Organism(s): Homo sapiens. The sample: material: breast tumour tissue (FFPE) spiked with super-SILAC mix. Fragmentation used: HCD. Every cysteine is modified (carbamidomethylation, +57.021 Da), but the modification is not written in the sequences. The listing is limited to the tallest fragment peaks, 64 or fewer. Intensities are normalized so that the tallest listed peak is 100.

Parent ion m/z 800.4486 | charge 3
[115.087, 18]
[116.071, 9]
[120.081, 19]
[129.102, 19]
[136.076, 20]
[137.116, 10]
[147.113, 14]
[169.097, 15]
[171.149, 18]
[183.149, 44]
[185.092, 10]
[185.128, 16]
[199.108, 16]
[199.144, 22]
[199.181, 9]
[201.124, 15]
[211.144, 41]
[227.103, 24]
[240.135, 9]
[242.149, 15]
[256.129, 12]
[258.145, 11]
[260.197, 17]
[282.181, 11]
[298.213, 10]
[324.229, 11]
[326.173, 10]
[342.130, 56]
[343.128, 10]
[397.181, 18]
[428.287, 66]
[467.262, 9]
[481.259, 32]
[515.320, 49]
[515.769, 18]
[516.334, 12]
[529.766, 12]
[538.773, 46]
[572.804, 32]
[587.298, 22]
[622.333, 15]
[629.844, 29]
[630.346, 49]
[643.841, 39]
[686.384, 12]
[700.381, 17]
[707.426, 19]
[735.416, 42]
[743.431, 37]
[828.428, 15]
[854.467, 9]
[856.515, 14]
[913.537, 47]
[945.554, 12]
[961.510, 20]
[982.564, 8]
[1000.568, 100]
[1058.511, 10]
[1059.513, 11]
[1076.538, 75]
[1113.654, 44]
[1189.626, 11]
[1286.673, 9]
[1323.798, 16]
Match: [Gln->pyro-Glu]-QERPKLPEDPLLSGLLDSPALK, probability 0.99
Elemental formula: C108H179N27O34 | Theoretical neutral mass: 2398.3108 Da | Precursor error: +5.5 ppm | Protein match: Fatty acid synthase (FASN, P49327) | Position in protein: 1204-1225 | Precursor neutral mass: 2398.324 Da
Peak identities: y1-H2O 129.10; y1 147.11; int. PA 169.10; int. LP-CO 183.15; int. SP 185.09; int. AL 185.13; int. PE-CO 199.11; int. LS 201.12; int. LP 211.14; int. PE 227.10; int. LSG-H2O 240.14; int. SPA 256.13; int. LSG 258.15; y2 260.20; int. PAL 282.18; int. PLL 324.23; int. DPL 326.17; int. PED 342.13; b3 397.18; y4 428.29; b8^2+ 481.26; y5 515.32; b9-H2O^2+ 529.77; b9^2+ 538.77; b10^2+ 587.30; b5 622.33; y6 630.35; b11^2+ 643.84; b12^2+ 700.38; a6 707.43; b6 735.42; y7 743.43; y8 856.52; y9 913.54; b8 961.51; y10-H2O 982.56; y10 1000.57; b9-NH3 1059.51; b9 1076.54; y11 1113.65; b11 1286.67; y13 1323.80